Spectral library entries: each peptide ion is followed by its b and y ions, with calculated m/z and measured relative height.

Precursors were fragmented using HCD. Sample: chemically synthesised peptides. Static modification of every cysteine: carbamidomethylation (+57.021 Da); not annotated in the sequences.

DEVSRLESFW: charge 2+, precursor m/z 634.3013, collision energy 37
1063.51|44 [b9]
1023.53|46 [y8]
924.46|55 [y7]
916.44|67 [b8]
837.43|9 [y6]
829.41|56 [b7]
700.36|11 [b6]
587.28|27 [b5]
431.18|3 [b4]
352.17|22 [y2]
344.15|7 [b3]
245.08|65 [b2]
205.10|100 [y1]

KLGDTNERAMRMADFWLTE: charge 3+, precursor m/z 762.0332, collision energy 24
1078.50|60 [y18^2+]
1069.02|20 [b18^2+]
1021.96|47 [y17^2+]
1018.50|100 [b17^2+]
961.95|54 [b16^2+]
795.38|34 [b14^2+]
695.34|7 [y5]
362.19|9 [y3]
249.11|91 [y2]
242.19|13 [b2]
148.06|42 [y1]

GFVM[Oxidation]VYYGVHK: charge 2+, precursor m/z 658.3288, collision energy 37
1111.56|3 [y9]
1012.49|15 [y8]
865.46|43 [y7]
766.39|54 [y6]
713.33|1 [b6]
603.32|38 [y5]
556.28|1 [y9^2+]
550.27|4 [b5]
506.75|3 [y8^2+]
451.20|15 [b4]
440.26|34 [y4]
383.24|11 [y3]
304.17|53 [b3]
284.17|100 [y2]
205.10|69 [b2]
147.11|19 [y1]

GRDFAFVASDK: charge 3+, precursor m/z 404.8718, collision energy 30
793.40|5 [b7]
694.33|69 [b6]
666.35|55 [y6]
547.26|82 [b5]
519.28|82 [y5]
476.23|27 [b4]
420.21|100 [y4]
349.17|44 [y3]
333.68|14 [y6^2+]
329.16|16 [b3]
262.14|32 [y2]
260.14|24 [y5^2+]
214.13|2 [b2]
147.11|30 [y1]

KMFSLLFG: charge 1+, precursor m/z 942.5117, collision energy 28
867.48|85 [b7]
814.42|5 [y7]
720.41|100 [b6]
683.38|4 [y6]
607.33|43 [b5]
494.24|7 [b4]
407.21|8 [b3]